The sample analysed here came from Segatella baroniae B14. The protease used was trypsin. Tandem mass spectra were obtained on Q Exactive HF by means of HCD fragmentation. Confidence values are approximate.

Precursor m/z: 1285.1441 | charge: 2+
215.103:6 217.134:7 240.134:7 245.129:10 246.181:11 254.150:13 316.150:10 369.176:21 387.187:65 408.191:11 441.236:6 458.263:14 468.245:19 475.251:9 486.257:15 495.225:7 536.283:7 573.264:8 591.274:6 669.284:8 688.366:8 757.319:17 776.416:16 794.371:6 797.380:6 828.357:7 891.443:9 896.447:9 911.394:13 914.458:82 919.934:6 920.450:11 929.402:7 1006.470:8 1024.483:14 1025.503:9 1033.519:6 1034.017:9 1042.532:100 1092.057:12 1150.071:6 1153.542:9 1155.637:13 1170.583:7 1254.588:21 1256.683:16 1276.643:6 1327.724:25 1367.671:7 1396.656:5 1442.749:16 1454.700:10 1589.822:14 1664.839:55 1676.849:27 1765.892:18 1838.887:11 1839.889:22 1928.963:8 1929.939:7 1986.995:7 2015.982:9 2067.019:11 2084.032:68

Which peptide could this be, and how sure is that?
{"ATVDVPFYSFDATIKPENVNDVK": "99%"}

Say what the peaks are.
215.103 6 internal VD
217.134 7 internal PF-CO
240.134 7 n/a
245.129 10 internal PF
246.181 11 y2
254.150 13 b3-H2O
316.150 10 internal TVD
369.176 21 b4-H2O
387.187 65 b4
408.191 11 internal PFY
441.236 6 n/a
458.263 14 a5
468.245 19 b5-H2O
475.251 9 y4
486.257 15 b5
495.225 7 internal PFYS
536.283 7 n/a
573.264 8 n/a
591.274 6 n/a
669.284 8 internal PENVND
688.366 8 y6
757.319 17 internal PFYSFD
776.416 16 n/a
794.371 6 n/a
797.380 6 n/a
828.357 7 n/a
891.443 9 n/a
896.447 9 y8-H2O
911.394 13 n/a
914.458 82 y8
919.934 6 n/a
920.450 11 n/a
929.402 7 n/a
1006.470 8 n/a
1024.483 14 n/a
1025.503 9 n/a
1033.519 6 y18-H2O^2
1034.017 9 y18-NH3^2
1042.532 100 n/a
1092.057 12 y19^2
1150.071 6 n/a
1153.542 9 n/a
1155.637 13 y10
1170.583 7 n/a
1254.588 21 n/a
1256.683 16 y11
1276.643 6 parent-NH3^2
1327.724 25 y12
1367.671 7 n/a
1396.656 5 n/a
1442.749 16 y13
1454.700 10 n/a
1589.822 14 y14
1664.839 55 n/a
1676.849 27 y15
1765.892 18 n/a
1838.887 11 n/a
1839.889 22 n/a
1928.963 8 n/a
1929.939 7 n/a
1986.995 7 y17
2015.982 9 n/a
2067.019 11 y18-NH3
2084.032 68 y18

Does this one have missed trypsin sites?
Zero missed sites.

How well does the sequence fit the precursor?
Against the calculated m/z of 1285.1447, the error is -0.4 ppm.